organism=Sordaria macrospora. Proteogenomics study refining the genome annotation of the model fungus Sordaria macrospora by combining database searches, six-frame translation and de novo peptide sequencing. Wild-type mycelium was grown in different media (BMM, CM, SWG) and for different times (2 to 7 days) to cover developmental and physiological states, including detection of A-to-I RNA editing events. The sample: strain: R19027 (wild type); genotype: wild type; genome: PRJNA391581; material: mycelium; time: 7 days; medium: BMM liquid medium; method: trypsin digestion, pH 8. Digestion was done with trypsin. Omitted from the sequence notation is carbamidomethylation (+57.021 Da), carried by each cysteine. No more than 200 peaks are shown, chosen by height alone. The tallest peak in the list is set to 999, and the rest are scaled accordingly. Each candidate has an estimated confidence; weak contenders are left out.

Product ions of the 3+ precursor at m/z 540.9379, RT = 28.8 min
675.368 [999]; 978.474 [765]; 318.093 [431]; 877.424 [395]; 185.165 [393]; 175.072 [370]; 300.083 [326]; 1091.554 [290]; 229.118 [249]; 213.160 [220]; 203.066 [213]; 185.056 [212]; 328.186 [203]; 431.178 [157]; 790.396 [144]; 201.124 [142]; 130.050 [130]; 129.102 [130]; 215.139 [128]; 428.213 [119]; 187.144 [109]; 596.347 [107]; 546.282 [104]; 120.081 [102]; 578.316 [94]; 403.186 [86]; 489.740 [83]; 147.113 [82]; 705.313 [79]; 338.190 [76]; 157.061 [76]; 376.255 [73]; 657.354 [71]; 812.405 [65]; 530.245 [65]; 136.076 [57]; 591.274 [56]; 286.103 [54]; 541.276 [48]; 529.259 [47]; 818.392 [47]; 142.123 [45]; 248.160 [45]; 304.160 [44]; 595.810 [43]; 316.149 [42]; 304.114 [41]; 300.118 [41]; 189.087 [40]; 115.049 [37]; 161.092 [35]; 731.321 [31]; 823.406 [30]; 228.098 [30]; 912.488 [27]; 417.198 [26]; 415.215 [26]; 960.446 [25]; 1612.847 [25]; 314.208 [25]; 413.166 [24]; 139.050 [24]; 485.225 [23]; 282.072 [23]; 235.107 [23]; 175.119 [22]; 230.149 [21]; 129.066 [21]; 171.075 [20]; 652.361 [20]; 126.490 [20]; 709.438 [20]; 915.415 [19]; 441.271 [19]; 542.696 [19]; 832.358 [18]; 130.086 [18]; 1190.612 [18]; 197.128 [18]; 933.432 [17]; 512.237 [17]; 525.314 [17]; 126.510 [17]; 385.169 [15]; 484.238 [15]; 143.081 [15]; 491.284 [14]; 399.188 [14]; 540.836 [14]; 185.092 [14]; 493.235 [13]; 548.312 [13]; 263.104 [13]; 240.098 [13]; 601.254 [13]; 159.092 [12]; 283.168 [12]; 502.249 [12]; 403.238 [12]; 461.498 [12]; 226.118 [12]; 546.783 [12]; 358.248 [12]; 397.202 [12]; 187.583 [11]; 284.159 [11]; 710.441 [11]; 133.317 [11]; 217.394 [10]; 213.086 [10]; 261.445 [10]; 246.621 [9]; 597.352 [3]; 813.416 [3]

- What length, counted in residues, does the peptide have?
  The peptide has 15 residues.

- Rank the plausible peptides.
  1. DSDLVITSDPSDKTK: 0.99

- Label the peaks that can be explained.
  - 129.102: y1-H2O
- 130.086: y1-NH3
- 147.113: y1
- 161.092: int. TS-CO
- 171.075: int. TS-H2O
- 175.072: a2
- 185.056: b2-H2O
- 185.092: int. PS
- 185.165: int. LV-CO
- 187.144: int. IT-CO
- 189.087: int. TS
- 197.128: int. IT-H2O
- 201.124: int. DL-CO
- 203.066: b2
- 213.086: int. DP
- 213.160: int. LV
- 215.139: int. IT
- 229.118: int. DL
- 230.149: y2-H2O
- 248.160: y2
- 286.103: int. TSD-H2O
- 300.083: b3-H2O
- 300.118: int. SDP
- 304.114: int. TSD
- 314.208: int. VIT
- 316.149: int. SDL
- 318.093: b3
- 328.186: int. DLV
- 338.190: y6^2+
- 358.248: y3-H2O
- 376.255: y3
- 413.166: b4-H2O
- 417.198: int. ITSD
- 428.213: int. PSDK
- 431.178: b4
- 441.271: int. DLVI
- 489.740: y9^2+
- 491.284: y4
- 502.249: a5
- 512.237: b5-H2O
- 529.259: int. PSDKT
- 530.245: b5
- 546.282: y10^2+
- 546.783: y10^2+ M+1
- 578.316: y5
- 595.810: y11^2+
- 652.361: y12^2+
- 657.354: y6-H2O
- 675.368: y6
- 790.396: y7
- 877.424: y8
- 978.474: y9
- 1091.554: y10
- 1190.612: y11

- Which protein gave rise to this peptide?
  Thermophilic desulfurizing enzyme family protein (SMACR_06018, A0A8S8ZFP2), residues 152 to 166.

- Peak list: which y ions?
  y1, y2, y3, y4, y5, y6, y7, y8, y9, y10, y11 and y12.

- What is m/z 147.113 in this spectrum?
  m/z 147.113 corresponds to y1, i.e. the last residue (K), charge 1+.

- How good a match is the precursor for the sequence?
  Error +1.8 ppm vs. calculated m/z 540.9369.